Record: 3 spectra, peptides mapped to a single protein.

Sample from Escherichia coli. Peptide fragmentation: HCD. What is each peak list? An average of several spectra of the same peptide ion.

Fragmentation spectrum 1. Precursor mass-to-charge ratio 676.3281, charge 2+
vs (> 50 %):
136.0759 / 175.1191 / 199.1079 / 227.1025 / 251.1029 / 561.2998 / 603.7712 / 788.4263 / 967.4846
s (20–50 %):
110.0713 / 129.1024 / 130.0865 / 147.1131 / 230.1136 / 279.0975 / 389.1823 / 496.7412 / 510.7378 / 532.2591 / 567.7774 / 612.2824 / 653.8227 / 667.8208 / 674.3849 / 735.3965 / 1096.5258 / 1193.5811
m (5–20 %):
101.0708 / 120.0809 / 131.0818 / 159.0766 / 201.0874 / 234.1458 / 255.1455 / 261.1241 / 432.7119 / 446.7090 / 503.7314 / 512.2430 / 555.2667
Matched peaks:
* 131.0818 = a2
* 136.0759 = immonium Y
* 159.0766 = b2
* 175.1191 = y1
* 561.2998 = y5
* 667.8208 = prec-NH3(2+)
* 674.3849 = y6
* 788.4263 = y7
* 967.4846 = y8
* 1096.5258 = y9
* 1193.5811 = y10
Best hit: GTPEY[Oxidation]NISLGER
Conf.: 0.99

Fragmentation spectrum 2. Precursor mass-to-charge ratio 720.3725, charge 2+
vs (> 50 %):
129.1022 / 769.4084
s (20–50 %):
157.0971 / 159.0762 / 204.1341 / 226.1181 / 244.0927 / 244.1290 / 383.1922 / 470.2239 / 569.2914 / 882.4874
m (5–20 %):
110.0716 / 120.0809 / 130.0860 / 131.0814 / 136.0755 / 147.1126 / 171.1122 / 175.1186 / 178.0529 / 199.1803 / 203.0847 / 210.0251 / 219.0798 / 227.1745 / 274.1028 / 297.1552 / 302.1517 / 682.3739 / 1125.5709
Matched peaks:
* 129.1022 = a2
* 130.0860 = y1-NH3
* 131.0814 = internal-SA-CO
* 136.0755 = immonium Y
* 147.1126 = y1
* 157.0971 = b2
* 159.0762 = internal-SA
* 204.1341 = y2
* 226.1181 = b3-H2O
* 244.0927 = internal-DQ
* 244.1290 = b3
* 274.1028 = internal-SAD
* 297.1552 = b4-H2O
* 383.1922 = y3
* 470.2239 = y4
* 569.2914 = y5
* 682.3739 = y6
* 769.4084 = y7
* 882.4874 = y8
* 1125.5709 = y10
Best hit: GVSADQISIVSY[Oxidation]GK
Conf.: 0.99

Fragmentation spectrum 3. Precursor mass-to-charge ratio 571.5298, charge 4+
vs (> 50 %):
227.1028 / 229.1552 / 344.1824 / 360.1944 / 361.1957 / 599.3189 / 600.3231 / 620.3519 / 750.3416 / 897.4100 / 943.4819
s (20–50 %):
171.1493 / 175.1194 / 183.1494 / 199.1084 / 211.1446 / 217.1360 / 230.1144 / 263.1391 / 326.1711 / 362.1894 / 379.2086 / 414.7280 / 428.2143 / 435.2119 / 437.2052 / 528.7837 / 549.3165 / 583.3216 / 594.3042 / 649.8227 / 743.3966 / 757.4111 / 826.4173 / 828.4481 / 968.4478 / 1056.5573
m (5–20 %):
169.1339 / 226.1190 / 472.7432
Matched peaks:
* 175.1194 = y1
* 379.2086 = y6(2+)
* 414.7280 = y7(2+)
* 528.7837 = y9(2+)
* 549.3165 = y4
* 594.3042 = y10(2+)
* 620.3519 = y5
* 649.8227 = y11-NH3(2+)
* 750.3416 = b6
* 757.4111 = y6
* 828.4481 = y7
* 897.4100 = b7
* 943.4819 = y8
* 968.4478 = b8
* 1056.5573 = y9
Best hit: YDIRSDFAQMLDAHANFLR
Conf.: 0.99

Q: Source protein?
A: Peptidoglycan-associated lipoprotein (pal, P0A912).

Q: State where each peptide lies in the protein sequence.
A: YDIRSDFAQMLDAHANFLR (78-96), GTPEYNISLGER (113-124), GVSADQISIVSYGK (137-150).

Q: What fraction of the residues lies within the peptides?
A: They cover 45 of 173 residues (26%).